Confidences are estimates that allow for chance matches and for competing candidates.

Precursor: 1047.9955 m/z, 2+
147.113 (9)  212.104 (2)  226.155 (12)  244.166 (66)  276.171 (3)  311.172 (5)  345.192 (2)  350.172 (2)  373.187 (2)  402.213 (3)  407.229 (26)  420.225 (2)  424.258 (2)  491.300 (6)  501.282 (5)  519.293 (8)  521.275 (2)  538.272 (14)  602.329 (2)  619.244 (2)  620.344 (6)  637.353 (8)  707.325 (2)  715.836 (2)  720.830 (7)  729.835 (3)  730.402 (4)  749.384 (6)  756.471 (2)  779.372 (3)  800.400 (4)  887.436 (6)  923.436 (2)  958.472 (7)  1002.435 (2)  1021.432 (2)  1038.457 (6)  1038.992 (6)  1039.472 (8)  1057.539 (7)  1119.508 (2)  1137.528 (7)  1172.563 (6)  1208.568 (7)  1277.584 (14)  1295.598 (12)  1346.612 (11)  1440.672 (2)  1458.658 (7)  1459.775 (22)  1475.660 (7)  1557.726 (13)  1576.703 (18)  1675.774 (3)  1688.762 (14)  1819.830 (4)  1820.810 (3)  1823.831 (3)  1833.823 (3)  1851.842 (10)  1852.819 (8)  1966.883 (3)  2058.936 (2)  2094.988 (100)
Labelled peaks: {"147.113": "y1", "244.166": "y2", "407.229": "y3", "538.272": "y4", "800.400": "y6", "887.436": "y7", "958.472": "y8", "1057.539": "y9", "1172.563": "y10", "1346.612": "y11", "1475.660": "y12", "1576.703": "y13", "1675.774": "y14", "1819.830": "y16", "1966.883": "y17", "276.171": "b2", "420.225": "b4", "519.293": "b5", "620.344": "b6", "749.384": "b7", "923.436": "b8", "1038.457": "b9", "1137.528": "b10", "1208.568": "b11", "1295.598": "b12", "1458.658": "b13", "729.835": "b13^2", "1557.726": "b14", "779.372": "b14^2", "1688.762": "b15", "1851.842": "b16", "226.155": "y2-H2O", "402.213": "b4-H2O", "501.282": "b5-H2O", "602.329": "b6-H2O", "1021.432": "b9-NH3", "1119.508": "b10-H2O", "1277.584": "b12-H2O", "720.830": "b13-H2O^2", "1833.823": "b16-H2O", "491.300": "a5", "1823.831": "a16", "1038.992": "parent-H2O^2", "2094.988": "parent", "350.172": "internal SYV"}
Possible peptides:
* KFGSVTEC(pam)DVASYVMYPK [90%]
Mods: propionamide on C8 | Chemical formula: C94H143N21O29S2 | Theoretical neutral mass: 2093.9802 Da | Error: -1.8 ppm | Explained intensity: 85% | Backbone bonds with an ion: 16 of 17 | Taxon: Sordaria macrospora | Observed mass: 2093.976 Da | Order taken from the database: G3-S4

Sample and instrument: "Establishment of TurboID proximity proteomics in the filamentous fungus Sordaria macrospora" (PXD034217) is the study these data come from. The sample derives from Sordaria macrospora. Proteins were subjected to digestion with trypsin. Spectra from Q Exactive HF. Fragment m/z values are singly charged equivalents where a charge could be assigned, and as recorded otherwise.